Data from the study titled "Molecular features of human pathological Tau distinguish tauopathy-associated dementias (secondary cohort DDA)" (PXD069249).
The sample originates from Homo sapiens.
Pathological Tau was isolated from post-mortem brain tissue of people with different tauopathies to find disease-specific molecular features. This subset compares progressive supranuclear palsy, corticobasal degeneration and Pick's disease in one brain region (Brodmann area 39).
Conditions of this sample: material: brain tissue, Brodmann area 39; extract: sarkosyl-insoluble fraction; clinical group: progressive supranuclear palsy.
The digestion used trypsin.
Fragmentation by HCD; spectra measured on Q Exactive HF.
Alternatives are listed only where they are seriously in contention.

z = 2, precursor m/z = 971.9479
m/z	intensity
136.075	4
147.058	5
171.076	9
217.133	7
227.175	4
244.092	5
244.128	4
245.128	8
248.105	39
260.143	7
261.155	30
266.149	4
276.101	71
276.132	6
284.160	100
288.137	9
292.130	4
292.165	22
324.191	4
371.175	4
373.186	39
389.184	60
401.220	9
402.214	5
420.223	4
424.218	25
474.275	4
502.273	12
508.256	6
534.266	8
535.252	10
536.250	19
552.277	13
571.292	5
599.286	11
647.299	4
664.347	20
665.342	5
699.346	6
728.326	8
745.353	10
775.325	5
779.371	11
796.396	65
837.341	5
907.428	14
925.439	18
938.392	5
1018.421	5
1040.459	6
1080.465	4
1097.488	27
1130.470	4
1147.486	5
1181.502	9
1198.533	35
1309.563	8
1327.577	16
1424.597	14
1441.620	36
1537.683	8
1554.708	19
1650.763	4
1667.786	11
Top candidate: TC(pam)LLNETGDEPFQYKN - 0.75
Observed mass: 1941.881 Da
Annotation:
136.075	4	immonium Y
147.058	5	none
171.076	9	none
217.133	7	PF-CO internal
227.175	4	LL internal
244.092	5	NE internal
244.128	4	y2-NH3+
245.128	8	PF internal
248.105	39	a2+
260.143	7	C(pam)L-CO internal
261.155	30	y2+
266.149	4	none
276.101	71	b2+
276.132	6	FQ internal
284.160	100	none
288.137	9	C(pam)L internal
292.130	4	QY internal
292.165	22	YK internal
324.191	4	none
371.175	4	b3-H2O+
373.186	39	PFQ internal
389.184	60	b3+
401.220	9	C(pam)LL internal
402.214	5	none
420.223	4	QYK internal
424.218	25	y3+
474.275	4	a4+
502.273	12	b4+
508.256	6	none
534.266	8	y4-H2O+
535.252	10	y4-NH3+
536.250	19	PFQY internal
552.277	13	y4+
571.292	5	none
599.286	11	b5-NH3+
647.299	4	none
664.347	20	PFQYK internal
665.342	5	none
699.346	6	y5+
728.326	8	b6-NH3+
745.353	10	b6+
775.325	5	none
779.371	11	y6-NH3+
796.396	65	y6+
837.341	5	none
907.428	14	y7-H2O+
925.439	18	y7+
938.392	5	none
1018.421	5	none
1040.459	6	y8+
1080.465	4	y9-NH3+
1097.488	27	y9+
1130.470	4	b10-NH3+
1147.486	5	b10+
1181.502	9	y10-NH3+
1198.533	35	y10+
1309.563	8	y11-H2O+
1327.577	16	y11+
1424.597	14	y12-NH3+
1441.620	36	y12+
1537.683	8	y13-NH3+
1554.708	19	y13+
1650.763	4	y14-NH3+
1667.786	11	y14+